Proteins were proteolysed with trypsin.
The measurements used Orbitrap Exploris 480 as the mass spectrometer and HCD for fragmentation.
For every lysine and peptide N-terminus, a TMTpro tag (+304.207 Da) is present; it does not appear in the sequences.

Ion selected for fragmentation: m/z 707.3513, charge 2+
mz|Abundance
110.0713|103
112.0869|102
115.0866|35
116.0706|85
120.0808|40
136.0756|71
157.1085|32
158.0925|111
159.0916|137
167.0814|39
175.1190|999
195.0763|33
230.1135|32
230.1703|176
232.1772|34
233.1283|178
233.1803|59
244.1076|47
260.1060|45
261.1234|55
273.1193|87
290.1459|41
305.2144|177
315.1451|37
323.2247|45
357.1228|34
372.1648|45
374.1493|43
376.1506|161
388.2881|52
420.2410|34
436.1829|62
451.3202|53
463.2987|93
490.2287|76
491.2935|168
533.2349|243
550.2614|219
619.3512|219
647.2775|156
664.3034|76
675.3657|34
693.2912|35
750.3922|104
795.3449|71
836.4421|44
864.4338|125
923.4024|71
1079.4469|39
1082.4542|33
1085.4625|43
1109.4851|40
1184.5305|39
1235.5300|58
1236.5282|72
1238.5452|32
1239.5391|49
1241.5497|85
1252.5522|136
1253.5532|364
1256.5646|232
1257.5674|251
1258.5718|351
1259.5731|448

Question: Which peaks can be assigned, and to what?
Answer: 175.1190 (y(1) +R); 290.1459 (y(2) +D); 550.2614 (y(4) +PY); 664.3034 (y(5) +N); 795.3449 (y(6) +M); 923.4024 (y(7) +Q); 491.2935 (b(1) +W); 619.3512 (b(2) +Q); 750.3922 (b(3) +M); 864.4338 (b(4) +N); 157.1085 (y(1)-H2O); 158.0925 (y(1)-NH3); 273.1193 (y(2)-NH3); 436.1829 (y(3)-NH3); 533.2349 (y(4)-NH3); 647.2775 (y(5)-NH3); 463.2987 (a(1)); 836.4421 (a(4)); 233.1283 (internal PY-CO); 260.1060 (internal QM); 261.1234 (internal PY); 374.1493 (internal QMN); 376.1506 (internal PYD); 112.0869 (Imm-R-NH3); 136.0756 (Imm-Y); 159.0916 (Imm-W); 305.2144 (cleaved tag)

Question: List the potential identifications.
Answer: WQMNPYDR
Probability: 0.99

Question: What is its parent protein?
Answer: ATP-dependent RNA helicase DDX1 (DDX1, Q92499), residues 91 to 98.

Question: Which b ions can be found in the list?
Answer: b1, b2, b3 and b4.

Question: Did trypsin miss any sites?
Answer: It has none.

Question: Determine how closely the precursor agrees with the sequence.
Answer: Computed m/z 707.3489, giving +3.5 ppm error.